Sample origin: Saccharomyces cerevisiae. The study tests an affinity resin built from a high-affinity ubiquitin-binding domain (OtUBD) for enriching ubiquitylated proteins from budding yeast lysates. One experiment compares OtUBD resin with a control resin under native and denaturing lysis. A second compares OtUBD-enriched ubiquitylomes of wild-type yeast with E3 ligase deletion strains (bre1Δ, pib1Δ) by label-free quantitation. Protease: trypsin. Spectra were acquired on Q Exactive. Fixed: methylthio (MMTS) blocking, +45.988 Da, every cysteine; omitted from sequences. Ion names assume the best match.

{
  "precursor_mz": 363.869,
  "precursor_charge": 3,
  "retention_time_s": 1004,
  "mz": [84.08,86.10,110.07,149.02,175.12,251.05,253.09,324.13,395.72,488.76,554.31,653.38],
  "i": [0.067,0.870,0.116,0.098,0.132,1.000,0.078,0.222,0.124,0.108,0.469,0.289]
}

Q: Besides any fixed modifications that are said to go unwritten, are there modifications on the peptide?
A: No modifications to list.

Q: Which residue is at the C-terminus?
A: R, arginine.

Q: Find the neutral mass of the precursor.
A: Mass (neutral) 1088.585 Da, computed as (m/z − 1.00728) × 3.

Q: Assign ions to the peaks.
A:
m/z 175.12: y1 +R
m/z 554.31: y5
m/z 653.38: y6 +V
m/z 395.72: y7++ +H
m/z 488.76: y9++ +AD
m/z 253.09: internal-DH
m/z 324.13: internal-ADH
m/z 84.08: Imm-K-NH3
m/z 86.10: Imm-L/I
m/z 110.07: Imm-H

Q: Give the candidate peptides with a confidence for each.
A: IADHVGGHKR
Reliability: very strong, 99%

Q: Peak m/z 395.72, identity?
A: m/z 395.72 represents y7++, namely the last 7 residues (HVGGHKR), charge 2+.

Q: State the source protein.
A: Chromatin structure-remodeling complex protein RSC8 (RSC8, P43609), residues 337 to 346.